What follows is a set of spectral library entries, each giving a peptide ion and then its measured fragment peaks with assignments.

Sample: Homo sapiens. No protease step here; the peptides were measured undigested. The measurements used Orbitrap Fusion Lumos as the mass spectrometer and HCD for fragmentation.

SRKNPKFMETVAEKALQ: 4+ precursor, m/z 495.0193
120.081 10 immonium F
129.102 30
130.050 11 y1-NH3
136.076 7
147.076 12 y1
173.092 5
173.128 5 internal TV-CO
178.244 4
178.255 88
178.265 28
178.272 4
178.274 4
201.123 4 internal TV
215.139 17
240.134 4
329.181 7 internal AEK
330.189 7 y6 2+
382.208 8
391.878 4
400.218 16 internal AEKA
401.208 6
407.214 4 b10 3+
412.969 6
413.217 5
420.745 6 b7-H2O 2+
424.255 4
424.901 7
442.265 7 y4-NH3
459.292 15 y4
486.280 7 b4
513.303 21
536.791 6
544.275 5
545.794 4
549.953 57
550.287 100
559.791 23 b9 2+
570.325 4 y5-H2O
573.304 5 b15 3+
573.640 7 b15 3+ isotope
587.315 5
587.648 11
587.982 28
588.333 29 y5
588.802 4
592.306 4
592.802 5
596.317 7
600.360 4
601.310 44 b10-H2O 2+
610.315 84 b10 2+
621.694 5
641.364 4 y6-H2O
642.349 4 y6-NH3
645.847 4
650.843 7 b11-H2O 2+
659.372 69 y6
659.850 18 b11 2+
695.368 4 b12 2+
711.426 5 b6
755.896 6
756.398 8
758.444 4 y7
760.391 5
Probability: 99%

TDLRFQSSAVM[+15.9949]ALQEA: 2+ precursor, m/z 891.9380
120.081 3 immonium F
129.102 6
136.076 6
138.054 1
159.091 1
178.246 3
178.250 11
178.260 100
185.164 2
190.050 2
201.087 2 y2-H2O
204.086 2
241.081 3
242.149 3
258.108 1
284.139 1
329.145 5 y3-H2O
332.162 1 internal M[+15.9949]AL
347.156 2 y3
458.289 3
503.752 1 b9 2+
553.285 3 b10 2+
617.799 1 b11-H2O 2+
626.802 4 b11 2+
658.828 1
662.322 6 b12 2+
691.848 1
692.354 1
725.318 1
729.890 1
748.397 2
761.393 1 b6
766.198 1
785.911 5
789.710 1
795.940 1
848.430 2 b7
865.358 1
871.648 1
873.469 4
913.554 1
935.456 1 b8
1006.497 6 b9
1007.487 1
1077.571 3 a10
1105.562 9 b10
1134.520 1
1175.588 1
1221.648 1
1252.595 3 b11
1295.631 3
1323.635 6 b12
1372.716 3 b13-CH4SO
1408.729 3 a13
1436.715 8 b13
1564.774 1 b14
Probability: 99%

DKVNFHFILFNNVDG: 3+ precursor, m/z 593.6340
116.070 3
120.081 19 immonium F
129.102 5
133.086 4
141.077 7
156.029 6
173.055 9 y2-H2O
173.092 5
178.254 35
178.264 13
184.073 4
191.066 25 y2
215.102 3
226.118 4 b2-H2O
229.092 5
233.165 3
239.094 3
244.129 5 b2
261.159 4
262.118 5
285.009 4
299.061 4
304.113 4
326.207 7
342.129 13
355.069 26
359.134 3
376.160 6 internal FNN
390.279 12
395.264 15
408.289 43
413.181 2
413.275 7
424.284 28
426.263 42
426.298 100
444.721 7 b7 2+
471.352 3
487.265 4
489.245 3 internal LFNN
501.263 11 b8 2+
503.271 3
543.807 5
557.343 9
557.805 26 b9 2+
575.352 44
617.340 4
631.339 14 b10 2+
674.866 3
679.848 4 b11-NH3 2+
687.866 3
688.361 21 b11 2+
731.426 4
736.868 8 b12-NH3 2+
741.367 6 b6
745.382 22 b12 2+
772.413 4
844.504 13
888.435 5 b7
1001.519 10 b8
1054.520 3
1114.604 12 b9
1261.672 5 b10
1375.716 3 b11
Probability: 99%